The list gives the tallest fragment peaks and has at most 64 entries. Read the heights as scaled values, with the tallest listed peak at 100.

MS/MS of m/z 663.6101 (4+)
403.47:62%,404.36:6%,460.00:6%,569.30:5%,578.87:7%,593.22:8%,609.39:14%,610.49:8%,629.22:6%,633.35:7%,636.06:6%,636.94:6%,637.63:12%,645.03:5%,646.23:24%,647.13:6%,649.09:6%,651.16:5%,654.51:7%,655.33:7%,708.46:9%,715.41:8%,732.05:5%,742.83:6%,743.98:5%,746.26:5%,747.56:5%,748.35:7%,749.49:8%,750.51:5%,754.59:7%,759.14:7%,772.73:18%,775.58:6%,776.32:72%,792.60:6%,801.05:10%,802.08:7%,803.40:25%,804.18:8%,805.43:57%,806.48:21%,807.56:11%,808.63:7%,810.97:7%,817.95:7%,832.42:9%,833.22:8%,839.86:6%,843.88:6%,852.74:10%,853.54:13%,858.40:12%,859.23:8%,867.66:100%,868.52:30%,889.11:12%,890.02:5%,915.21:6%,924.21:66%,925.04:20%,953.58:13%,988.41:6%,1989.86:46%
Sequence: LMSGDELEILIHPEGVLPVMAFLK (almost certain)
Chemical formula: C122H199N27O34S2 | Monoisotopic mass: 2650.4114 Da | Precursor error: -0.0 ppm | Explained intensity: 56% | Bonds covered: 12 of 23 | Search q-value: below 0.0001
Marked peaks: y7 2+ (403.47), y8 2+ (460.00), y5 (609.39), b6 (633.35), y12 2+ (651.16), y6 (708.46), b7 (746.26), y14 2+ (776.32), y22 3+ (803.40), y7 (805.43), y7 isotope (806.48), b15 2+ (817.95), y15 2+ (832.42), b16-H2O 2+ or b8-NH3 (858.40), b16 2+ (867.66), y16 2+ (889.11), b17-H2O 2+ (915.21), b17 2+ (924.21), y17 2+ (953.58), b9 (988.41)

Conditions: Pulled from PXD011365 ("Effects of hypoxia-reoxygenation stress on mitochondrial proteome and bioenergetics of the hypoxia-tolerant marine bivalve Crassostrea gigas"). Source species: Magallana gigas. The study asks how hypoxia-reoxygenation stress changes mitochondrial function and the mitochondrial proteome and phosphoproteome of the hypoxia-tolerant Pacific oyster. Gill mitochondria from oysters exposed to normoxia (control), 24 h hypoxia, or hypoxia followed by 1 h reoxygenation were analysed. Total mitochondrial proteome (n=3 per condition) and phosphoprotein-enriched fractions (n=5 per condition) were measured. Recorded for this sample: material: gill mitochondria; extract: phosphoprotein-enriched mitochondrial proteins. The protein sample was treated with trypsin for digestion. Low-resolution MS/MS; allow 0.5 m/z on fragment masses.